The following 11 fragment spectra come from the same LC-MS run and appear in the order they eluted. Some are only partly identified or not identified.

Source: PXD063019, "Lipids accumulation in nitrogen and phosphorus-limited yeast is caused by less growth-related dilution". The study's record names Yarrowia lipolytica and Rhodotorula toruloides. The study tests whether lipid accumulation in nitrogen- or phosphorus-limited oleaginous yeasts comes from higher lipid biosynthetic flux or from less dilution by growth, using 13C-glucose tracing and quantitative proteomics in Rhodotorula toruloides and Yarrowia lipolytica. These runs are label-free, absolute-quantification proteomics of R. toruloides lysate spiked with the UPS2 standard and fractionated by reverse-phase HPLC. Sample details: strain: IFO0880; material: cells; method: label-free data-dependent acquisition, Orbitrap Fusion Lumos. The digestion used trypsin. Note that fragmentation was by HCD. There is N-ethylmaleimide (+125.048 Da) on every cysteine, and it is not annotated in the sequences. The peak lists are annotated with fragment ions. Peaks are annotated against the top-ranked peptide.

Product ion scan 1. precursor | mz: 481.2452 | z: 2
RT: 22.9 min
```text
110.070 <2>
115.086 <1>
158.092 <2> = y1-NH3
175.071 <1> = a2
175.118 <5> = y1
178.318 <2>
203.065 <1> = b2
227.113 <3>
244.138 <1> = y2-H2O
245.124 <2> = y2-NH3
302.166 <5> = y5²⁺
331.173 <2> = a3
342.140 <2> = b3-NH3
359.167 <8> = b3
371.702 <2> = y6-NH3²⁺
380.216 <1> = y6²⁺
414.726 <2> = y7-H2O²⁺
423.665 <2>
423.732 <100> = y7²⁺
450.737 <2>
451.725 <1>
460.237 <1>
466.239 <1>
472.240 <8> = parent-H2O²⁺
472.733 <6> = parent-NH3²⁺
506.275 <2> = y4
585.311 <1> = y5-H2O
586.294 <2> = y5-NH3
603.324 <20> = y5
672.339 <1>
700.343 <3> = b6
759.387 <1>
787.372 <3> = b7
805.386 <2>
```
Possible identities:
  DSRPPFSR 0.95
Measured neutral mass: 960.476 Da
Order not fixed by the main ion series: P5-F6

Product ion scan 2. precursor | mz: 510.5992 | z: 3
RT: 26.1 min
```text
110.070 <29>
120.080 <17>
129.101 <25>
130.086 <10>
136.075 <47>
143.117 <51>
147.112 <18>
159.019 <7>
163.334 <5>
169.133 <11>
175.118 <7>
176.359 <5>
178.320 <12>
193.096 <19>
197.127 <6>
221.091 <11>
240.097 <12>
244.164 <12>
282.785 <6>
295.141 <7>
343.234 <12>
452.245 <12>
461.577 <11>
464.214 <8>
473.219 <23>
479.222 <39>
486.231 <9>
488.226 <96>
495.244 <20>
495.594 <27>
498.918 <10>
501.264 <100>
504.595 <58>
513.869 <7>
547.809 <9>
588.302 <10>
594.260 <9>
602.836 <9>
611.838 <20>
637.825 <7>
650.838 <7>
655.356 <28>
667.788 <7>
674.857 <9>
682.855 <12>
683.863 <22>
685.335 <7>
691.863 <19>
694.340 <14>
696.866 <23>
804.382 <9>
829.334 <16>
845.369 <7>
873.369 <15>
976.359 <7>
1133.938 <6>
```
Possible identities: no reliable match
Measured neutral mass: 1528.776 Da

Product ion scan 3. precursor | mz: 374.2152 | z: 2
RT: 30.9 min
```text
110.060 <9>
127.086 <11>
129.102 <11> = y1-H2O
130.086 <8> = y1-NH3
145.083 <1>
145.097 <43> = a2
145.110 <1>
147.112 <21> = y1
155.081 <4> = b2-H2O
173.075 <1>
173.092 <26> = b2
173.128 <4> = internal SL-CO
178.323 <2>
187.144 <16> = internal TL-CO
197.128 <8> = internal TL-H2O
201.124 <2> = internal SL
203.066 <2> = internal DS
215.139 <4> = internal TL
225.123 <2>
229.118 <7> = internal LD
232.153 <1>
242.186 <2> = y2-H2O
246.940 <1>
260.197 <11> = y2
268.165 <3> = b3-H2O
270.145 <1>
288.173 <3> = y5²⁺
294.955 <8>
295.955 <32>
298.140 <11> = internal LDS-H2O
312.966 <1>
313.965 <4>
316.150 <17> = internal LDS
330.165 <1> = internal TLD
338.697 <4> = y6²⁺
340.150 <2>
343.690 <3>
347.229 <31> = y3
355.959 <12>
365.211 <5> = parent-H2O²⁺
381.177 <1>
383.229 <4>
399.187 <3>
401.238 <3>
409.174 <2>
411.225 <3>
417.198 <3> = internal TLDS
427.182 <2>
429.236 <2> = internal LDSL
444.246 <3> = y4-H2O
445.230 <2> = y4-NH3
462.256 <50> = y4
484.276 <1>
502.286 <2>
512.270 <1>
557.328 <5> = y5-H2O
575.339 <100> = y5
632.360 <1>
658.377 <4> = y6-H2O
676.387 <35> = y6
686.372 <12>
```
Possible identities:
  ATLDSLK 0.95
Measured neutral mass: 746.416 Da
Order not fixed by the main ion series: none

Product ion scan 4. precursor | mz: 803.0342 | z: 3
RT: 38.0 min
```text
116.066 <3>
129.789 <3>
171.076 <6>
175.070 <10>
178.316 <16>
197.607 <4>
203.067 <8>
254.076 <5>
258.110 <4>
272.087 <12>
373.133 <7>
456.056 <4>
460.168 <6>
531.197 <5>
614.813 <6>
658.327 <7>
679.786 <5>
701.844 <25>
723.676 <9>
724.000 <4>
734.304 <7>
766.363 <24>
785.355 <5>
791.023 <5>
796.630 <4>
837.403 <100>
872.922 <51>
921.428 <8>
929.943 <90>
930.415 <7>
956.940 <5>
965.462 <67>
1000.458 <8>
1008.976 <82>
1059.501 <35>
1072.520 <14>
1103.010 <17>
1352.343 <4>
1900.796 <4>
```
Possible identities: unidentified
Measured neutral mass: 2406.081 Da

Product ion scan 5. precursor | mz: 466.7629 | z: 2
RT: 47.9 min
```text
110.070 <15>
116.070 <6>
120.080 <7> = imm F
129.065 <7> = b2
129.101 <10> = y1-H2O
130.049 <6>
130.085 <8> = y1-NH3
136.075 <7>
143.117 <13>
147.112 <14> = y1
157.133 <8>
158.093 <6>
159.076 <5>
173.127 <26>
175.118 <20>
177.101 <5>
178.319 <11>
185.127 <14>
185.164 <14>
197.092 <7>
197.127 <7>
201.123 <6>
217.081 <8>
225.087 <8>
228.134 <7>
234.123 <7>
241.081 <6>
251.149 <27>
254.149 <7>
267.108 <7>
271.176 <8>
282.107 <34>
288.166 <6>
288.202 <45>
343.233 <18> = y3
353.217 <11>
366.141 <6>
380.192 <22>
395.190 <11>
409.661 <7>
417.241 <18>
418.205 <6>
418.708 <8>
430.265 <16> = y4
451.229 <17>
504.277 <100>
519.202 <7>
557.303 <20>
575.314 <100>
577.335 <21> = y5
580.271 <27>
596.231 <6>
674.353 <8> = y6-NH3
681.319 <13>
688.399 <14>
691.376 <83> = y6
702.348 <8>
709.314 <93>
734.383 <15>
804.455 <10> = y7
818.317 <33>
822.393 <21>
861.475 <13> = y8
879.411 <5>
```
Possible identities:
  AGINFSPVK 0.99
Measured neutral mass: 931.511 Da
Order not fixed by the main ion series: P7-V8

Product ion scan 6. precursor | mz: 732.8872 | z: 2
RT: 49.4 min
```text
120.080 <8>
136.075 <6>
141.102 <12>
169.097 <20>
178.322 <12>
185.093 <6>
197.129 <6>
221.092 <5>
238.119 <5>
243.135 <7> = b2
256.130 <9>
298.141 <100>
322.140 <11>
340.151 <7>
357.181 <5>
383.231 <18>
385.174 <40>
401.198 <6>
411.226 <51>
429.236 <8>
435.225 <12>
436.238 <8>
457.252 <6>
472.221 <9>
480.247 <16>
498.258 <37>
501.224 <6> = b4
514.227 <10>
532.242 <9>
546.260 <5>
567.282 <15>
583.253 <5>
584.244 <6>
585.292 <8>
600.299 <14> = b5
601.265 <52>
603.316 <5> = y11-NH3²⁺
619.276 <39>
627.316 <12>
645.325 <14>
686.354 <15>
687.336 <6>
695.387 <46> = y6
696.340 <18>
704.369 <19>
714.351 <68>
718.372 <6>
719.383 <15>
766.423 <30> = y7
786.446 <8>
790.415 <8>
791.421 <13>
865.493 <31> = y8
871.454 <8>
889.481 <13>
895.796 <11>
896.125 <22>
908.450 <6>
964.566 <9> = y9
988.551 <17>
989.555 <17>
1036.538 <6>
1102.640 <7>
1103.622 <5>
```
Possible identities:
  ELEEVVAPPQTPR 0.65
Measured neutral mass: 1463.760 Da

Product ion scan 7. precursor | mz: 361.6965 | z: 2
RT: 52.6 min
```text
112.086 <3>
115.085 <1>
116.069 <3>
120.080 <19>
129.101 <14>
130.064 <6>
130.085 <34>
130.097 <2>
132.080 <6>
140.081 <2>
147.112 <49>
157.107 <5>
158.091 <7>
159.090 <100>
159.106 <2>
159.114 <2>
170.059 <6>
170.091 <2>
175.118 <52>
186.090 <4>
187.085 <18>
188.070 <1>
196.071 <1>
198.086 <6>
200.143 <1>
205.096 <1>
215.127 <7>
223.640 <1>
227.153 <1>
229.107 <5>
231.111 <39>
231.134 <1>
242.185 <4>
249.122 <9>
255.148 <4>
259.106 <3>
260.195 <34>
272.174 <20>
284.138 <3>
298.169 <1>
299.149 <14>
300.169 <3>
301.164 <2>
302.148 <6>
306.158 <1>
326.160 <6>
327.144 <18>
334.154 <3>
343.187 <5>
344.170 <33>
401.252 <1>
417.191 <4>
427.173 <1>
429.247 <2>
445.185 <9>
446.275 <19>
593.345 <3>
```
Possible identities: unknown
Measured neutral mass: 721.378 Da

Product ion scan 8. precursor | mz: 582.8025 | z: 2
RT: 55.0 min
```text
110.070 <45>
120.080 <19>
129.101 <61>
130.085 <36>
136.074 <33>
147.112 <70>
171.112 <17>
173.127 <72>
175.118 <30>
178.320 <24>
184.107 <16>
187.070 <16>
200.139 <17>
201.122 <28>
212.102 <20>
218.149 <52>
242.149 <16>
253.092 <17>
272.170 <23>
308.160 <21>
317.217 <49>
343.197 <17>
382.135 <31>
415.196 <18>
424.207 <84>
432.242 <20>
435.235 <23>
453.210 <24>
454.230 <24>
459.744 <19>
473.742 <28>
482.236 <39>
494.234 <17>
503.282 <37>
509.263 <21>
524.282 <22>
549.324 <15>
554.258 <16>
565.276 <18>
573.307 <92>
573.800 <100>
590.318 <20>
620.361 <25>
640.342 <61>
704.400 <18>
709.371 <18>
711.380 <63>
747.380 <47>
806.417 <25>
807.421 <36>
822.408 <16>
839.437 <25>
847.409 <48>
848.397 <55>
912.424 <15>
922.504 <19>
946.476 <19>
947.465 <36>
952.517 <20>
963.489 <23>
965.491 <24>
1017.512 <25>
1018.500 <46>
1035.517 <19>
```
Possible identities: no reliable match
Measured neutral mass: 1163.590 Da

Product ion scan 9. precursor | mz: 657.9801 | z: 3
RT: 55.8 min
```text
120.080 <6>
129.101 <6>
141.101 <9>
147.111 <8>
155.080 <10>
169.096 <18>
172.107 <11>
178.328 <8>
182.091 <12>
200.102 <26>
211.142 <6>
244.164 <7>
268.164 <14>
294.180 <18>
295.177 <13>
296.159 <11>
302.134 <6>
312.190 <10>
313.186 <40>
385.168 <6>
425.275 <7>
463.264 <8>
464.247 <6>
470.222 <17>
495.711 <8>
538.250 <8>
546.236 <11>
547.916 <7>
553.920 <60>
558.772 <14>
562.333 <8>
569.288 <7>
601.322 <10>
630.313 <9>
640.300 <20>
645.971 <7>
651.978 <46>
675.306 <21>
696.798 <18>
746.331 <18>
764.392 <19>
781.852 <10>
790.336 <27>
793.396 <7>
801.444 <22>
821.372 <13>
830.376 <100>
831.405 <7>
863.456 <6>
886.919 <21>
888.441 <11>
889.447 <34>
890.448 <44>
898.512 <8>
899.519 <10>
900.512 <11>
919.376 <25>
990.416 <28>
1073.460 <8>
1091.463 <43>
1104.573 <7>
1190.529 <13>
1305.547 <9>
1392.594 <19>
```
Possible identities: no confident match
Measured neutral mass: 1970.918 Da

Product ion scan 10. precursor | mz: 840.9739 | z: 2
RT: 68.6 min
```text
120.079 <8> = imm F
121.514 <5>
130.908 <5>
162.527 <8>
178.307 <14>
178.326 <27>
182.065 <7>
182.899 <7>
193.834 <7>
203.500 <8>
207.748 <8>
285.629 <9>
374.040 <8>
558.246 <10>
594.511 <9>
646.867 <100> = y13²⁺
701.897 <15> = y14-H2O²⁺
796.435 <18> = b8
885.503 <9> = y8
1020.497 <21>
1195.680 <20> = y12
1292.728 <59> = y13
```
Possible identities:
  FIQPPAAALSAPTQLR 0.60
Measured neutral mass: 1679.933 Da

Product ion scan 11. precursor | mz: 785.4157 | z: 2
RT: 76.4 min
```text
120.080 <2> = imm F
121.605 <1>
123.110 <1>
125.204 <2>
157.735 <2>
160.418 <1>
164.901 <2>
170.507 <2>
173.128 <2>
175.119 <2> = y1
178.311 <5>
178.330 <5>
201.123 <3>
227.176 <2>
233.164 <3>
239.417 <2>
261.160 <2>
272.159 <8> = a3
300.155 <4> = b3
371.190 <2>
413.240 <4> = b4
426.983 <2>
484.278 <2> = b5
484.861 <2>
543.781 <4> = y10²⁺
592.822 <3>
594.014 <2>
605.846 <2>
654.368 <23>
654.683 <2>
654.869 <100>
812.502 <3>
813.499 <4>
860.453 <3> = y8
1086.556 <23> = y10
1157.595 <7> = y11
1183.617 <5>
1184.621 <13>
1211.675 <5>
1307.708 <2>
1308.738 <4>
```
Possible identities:
  ADLLAPEGVFPGVER 0.80
Measured neutral mass: 1568.817 Da